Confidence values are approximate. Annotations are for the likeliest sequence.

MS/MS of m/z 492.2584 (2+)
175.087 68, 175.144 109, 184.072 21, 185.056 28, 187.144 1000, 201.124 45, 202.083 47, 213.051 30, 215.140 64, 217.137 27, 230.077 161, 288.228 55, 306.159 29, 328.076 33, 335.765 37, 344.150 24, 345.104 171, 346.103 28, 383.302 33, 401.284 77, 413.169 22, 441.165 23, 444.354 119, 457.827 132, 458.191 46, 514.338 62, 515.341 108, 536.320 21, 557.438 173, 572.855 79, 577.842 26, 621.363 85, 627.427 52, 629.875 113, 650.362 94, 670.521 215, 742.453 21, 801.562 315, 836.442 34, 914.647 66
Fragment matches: y(4) (536.320); y(5) (650.362); y(6) (836.442); a(2) (306.159)
Peptide: FWNTLFR, probability 0.90
Modified residues: none; Calculated mass: 982.5025 Da; Error: -0.2 ppm; Explained intensity: 5%; Observed mass: 982.502 Da

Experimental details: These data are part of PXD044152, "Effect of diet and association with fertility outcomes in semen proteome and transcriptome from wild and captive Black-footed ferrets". The sample was sourced from Mustela nigripes. Conditions of this sample: material: semen (pooled by diet group); method: C18 nanoLC 60 min, Orbitrap Exploris 480, data-dependent acquisition. Digest: trypsin.